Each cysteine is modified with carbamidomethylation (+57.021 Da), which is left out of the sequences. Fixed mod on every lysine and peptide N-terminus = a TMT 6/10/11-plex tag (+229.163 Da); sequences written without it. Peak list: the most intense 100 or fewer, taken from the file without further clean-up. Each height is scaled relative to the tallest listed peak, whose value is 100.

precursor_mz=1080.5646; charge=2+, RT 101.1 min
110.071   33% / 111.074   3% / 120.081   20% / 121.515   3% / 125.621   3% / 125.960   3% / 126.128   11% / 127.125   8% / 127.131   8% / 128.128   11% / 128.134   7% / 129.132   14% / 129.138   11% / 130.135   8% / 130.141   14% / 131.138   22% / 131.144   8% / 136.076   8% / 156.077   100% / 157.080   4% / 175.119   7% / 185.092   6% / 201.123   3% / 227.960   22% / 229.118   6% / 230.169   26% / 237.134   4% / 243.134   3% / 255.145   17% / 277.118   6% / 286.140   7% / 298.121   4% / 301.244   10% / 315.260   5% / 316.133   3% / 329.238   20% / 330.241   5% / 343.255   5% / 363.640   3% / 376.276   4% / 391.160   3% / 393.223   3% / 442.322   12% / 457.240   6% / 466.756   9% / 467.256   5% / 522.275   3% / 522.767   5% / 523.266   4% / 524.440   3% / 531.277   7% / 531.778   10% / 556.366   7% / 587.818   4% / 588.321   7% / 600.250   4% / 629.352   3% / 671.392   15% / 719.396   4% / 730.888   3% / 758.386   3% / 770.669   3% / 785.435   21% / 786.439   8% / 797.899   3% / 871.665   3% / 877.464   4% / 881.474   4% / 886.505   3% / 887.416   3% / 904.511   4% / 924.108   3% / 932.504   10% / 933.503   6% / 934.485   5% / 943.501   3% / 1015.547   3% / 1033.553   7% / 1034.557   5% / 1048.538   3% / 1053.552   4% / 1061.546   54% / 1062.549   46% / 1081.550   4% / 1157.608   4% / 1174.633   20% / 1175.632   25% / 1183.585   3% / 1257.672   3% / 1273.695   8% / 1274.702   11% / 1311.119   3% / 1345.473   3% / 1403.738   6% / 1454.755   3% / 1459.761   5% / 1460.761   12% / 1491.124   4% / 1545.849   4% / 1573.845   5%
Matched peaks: 156.077 -> y(1), 255.145 -> y(2), 457.240 -> y(4), 758.386 -> y(7), 329.238 -> b(1), 442.322 -> b(2), 556.366 -> b(3), 671.392 -> b(4), 785.435 -> b(5), 932.504 -> b(6), 1061.546 -> b(7), 1174.633 -> b(8), 1273.695 -> b(9), 1459.761 -> b(11), 237.134 -> y(2)-H2O, 1157.608 -> b(8)-NH3, 301.244 -> a(1), 904.511 -> a(6), 1033.553 -> a(7), 201.123 -> int TV, 229.118 -> int VE, 243.134 -> int EI, 277.118 -> int FE, 286.140 -> int VEG, 391.160 -> int NFE, 110.071 -> imm H, 120.081 -> imm F, 230.169 -> tag ion, 126.128 -> tag reporter, 127.125 -> tag reporter, 127.131 -> tag reporter, 128.128 -> tag reporter, 128.134 -> tag reporter, 129.132 -> tag reporter, 129.138 -> tag reporter, 130.135 -> tag reporter, 130.141 -> tag reporter, 131.138 -> tag reporter, 131.144 -> tag reporter, 111.074 -> imm H isotope, 157.080 -> y(1) isotope, 330.241 -> b(1) isotope, 786.439 -> b(5) isotope, 933.503 -> b(6) isotope, 1034.557 -> a(7) isotope, 1062.549 -> b(7) isotope, 1175.632 -> b(8) isotope, 1274.702 -> b(9) isotope
Candidate: VINDNFEIVEGLMTTVH
Confidence: secure, 99%
Modifications: only the fixed ones; Formula: C93[13C]4H155N22[15N]O30S; Theoretical neutral mass: 2159.1135 Da; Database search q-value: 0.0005; Neutral mass: 2159.115 Da; Residues the ladder does not order: L12-M13

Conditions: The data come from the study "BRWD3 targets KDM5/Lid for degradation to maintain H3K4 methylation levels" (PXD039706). Derived from Drosophila melanogaster. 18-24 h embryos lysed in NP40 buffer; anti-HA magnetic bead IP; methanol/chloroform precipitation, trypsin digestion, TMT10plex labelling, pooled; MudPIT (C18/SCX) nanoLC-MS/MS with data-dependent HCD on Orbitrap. Recorded for this sample: material: embryos; time: 18-24 h after egg laying; extract: anti-HA immunoprecipitation; mixed conditions: BRWD3-HA IP and Oregon-R control IP, 3 replicates each. Proteins were digested with trypsin. Instrument: Orbitrap Fusion (fragmentation by HCD).